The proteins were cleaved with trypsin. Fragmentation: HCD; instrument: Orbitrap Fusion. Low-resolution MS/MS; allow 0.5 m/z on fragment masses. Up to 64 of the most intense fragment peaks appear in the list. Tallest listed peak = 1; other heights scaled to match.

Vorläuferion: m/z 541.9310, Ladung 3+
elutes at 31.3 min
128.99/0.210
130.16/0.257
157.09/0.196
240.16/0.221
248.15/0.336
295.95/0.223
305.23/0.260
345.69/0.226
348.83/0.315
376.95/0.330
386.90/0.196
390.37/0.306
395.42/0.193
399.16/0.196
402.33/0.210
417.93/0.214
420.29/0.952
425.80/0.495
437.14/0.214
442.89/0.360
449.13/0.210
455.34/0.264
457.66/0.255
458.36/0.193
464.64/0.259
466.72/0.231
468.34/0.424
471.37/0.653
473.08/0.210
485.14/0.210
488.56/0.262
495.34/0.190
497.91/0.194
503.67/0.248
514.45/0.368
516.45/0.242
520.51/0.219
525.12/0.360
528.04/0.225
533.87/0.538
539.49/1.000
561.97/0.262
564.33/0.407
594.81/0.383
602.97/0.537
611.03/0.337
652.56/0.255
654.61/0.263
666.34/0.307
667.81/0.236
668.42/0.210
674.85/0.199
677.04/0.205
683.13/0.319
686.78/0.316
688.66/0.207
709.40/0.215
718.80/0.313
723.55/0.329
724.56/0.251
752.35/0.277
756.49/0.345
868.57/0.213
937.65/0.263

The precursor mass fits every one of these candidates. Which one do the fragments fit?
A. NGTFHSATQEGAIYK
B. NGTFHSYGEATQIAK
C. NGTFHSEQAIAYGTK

C; NGTFHSEQAIAYGTK. b and y ions that find a matching peak: 6 for A, 3 for B and 12 for C.

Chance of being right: 0.99
Labelled peaks: 248.15 -> y2, 305.23 -> y3, 468.34 -> y4, 539.49 -> y5, 652.56 -> y6, 723.55 -> y7, 602.97 -> y11^2, 485.14 -> y13^3, 420.29 -> b4, 130.16 -> y1-NH3, 402.33 -> b4-H2O or y11^3